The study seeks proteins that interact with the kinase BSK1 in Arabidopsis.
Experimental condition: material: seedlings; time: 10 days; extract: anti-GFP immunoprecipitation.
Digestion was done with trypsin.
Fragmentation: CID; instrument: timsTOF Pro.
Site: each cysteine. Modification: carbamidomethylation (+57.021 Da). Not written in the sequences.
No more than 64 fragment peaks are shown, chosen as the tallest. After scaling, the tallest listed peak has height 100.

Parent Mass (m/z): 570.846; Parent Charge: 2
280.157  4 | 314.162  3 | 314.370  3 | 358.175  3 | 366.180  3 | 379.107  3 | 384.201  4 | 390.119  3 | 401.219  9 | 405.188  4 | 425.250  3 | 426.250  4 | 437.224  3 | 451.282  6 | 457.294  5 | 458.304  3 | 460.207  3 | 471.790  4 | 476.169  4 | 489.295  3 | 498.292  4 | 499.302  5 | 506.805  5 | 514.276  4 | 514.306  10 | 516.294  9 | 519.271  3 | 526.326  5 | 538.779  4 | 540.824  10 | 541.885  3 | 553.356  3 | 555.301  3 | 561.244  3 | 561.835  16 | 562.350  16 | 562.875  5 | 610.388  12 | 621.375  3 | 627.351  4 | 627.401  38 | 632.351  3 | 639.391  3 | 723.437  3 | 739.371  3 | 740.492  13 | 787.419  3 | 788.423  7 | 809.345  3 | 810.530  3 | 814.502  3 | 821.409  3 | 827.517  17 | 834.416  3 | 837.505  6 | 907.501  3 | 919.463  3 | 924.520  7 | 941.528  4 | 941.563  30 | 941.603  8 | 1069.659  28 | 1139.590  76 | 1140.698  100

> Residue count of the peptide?
The peptide is 11 residues long.

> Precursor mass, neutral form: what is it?
1139.677 Da, found by subtracting 1.00728 from the m/z and multiplying the difference by 2.

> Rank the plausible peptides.
AKNSIGIRPGK (confidence 99%)

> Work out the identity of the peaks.
457.294 = y4; 627.401 = y6 +GI; 740.492 = y7 +I; 827.517 = y8 +S; 941.563 = y9 +N; 1069.659 = y10 +K; 401.219 = b4; 514.306 = b5 +I; 553.356 = y5-NH3; 526.326 = y10-H2O++; 1140.698 = parent

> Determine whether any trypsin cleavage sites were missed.
Uncut after K2; total 1.

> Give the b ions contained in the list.
b4 and b5.

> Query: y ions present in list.
y4, y6, y7, y8, y9 and y10.